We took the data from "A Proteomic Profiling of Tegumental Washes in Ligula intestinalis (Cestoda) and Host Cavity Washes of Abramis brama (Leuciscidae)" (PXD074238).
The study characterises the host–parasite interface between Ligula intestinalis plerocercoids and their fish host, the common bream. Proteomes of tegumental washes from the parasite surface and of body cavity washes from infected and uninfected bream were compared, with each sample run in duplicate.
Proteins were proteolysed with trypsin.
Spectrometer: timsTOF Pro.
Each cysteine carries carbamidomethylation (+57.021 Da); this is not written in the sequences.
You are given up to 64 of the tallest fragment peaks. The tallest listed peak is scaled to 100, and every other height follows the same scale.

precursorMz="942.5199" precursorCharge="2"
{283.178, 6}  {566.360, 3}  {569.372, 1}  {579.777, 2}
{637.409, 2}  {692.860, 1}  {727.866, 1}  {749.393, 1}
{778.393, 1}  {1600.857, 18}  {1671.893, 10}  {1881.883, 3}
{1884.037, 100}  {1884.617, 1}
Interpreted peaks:
778.393	y8+
1600.857	y17+
1671.893	y18+
566.360	b6+
1884.037	parent+
283.178	PGK internal
Assignment: IVAPGKGILAADESTGSVAK, 0.60; else something unlisted, 0.40